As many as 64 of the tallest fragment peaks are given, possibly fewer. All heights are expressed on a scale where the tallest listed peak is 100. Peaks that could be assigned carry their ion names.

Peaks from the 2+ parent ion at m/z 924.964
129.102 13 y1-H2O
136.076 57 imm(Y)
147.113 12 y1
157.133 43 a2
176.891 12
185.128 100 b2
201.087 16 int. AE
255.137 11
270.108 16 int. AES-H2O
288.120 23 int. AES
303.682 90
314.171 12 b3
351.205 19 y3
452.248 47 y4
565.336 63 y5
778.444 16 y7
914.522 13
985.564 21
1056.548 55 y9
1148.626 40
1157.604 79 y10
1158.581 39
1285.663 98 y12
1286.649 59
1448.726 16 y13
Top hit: IAESYGATMFNVLTGFK (almost certain)
Modified residues: none | Molecular formula: C85H129N19O25S | Monoisotopic mass: 1847.9128 Da | Matched intensity: 71% | Cleavages seen: 11 of 16 | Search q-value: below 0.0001 | Measured neutral mass: 1847.913 Da | Order not shown by the fragments: I1-A2, G6-A7, M9-F10, N11-V12, G15-F16

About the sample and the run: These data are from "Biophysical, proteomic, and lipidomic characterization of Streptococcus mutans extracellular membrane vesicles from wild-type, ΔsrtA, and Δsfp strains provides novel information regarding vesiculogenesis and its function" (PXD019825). The material is from Streptococcus mutans serotype C. Proteins were cut into peptides with trypsin. Note that the instrument was Q Exactive HF.